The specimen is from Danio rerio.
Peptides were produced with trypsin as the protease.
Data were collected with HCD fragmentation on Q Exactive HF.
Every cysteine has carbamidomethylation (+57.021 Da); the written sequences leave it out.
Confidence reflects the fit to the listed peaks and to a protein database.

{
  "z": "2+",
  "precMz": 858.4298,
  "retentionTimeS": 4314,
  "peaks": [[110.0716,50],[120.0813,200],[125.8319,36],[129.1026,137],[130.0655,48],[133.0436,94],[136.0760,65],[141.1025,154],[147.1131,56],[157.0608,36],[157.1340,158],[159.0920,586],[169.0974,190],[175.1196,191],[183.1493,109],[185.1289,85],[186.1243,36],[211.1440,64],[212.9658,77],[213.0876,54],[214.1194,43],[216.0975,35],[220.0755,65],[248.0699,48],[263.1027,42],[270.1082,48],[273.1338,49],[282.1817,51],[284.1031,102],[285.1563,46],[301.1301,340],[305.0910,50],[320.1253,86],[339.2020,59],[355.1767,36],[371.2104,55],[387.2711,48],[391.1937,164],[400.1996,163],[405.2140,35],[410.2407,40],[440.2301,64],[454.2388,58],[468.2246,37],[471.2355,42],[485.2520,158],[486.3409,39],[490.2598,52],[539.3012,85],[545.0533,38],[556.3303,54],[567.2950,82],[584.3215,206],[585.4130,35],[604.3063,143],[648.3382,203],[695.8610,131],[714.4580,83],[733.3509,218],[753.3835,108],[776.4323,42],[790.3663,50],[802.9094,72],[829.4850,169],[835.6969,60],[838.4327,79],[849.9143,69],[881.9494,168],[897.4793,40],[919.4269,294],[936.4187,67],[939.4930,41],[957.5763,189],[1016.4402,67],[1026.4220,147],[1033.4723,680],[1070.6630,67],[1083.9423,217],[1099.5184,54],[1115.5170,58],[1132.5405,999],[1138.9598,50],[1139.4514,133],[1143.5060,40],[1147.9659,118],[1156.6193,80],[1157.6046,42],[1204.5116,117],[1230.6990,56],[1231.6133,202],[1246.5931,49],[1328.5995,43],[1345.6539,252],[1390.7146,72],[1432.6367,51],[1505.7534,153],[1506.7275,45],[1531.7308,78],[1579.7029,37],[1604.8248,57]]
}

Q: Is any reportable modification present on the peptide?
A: Modifications to report: none.

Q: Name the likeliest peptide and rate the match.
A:
1. AIWNVVNWENVSER (very high, 99%)

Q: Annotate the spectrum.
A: 1132.5405 y9 | 1033.4723 y8 | 159.0920 W immonium | 301.1301 int(WN) | 919.4269 y7 | 1345.6539 y11 | 733.3509 y6 | 584.3215 b5 | 1231.6133 y10 | 175.1196 y1 | 391.1937 y3 | 400.1996 int(WNV) | 157.1340 a2 | 485.2520 b4 | 604.3063 y5 | 185.1289 b2 | 567.2950 b5-NH3 | 1531.7308 y12 | 849.9143 parent-NH3++ | 1016.4402 y8-NH3 | 1115.5170 y9-NH3 | 371.2104 b3 | 490.2598 y4 | 273.1338 int(WN-CO) | 214.1194 int(NV) | 468.2246 b4-NH3 | 186.1243 int(NV-CO)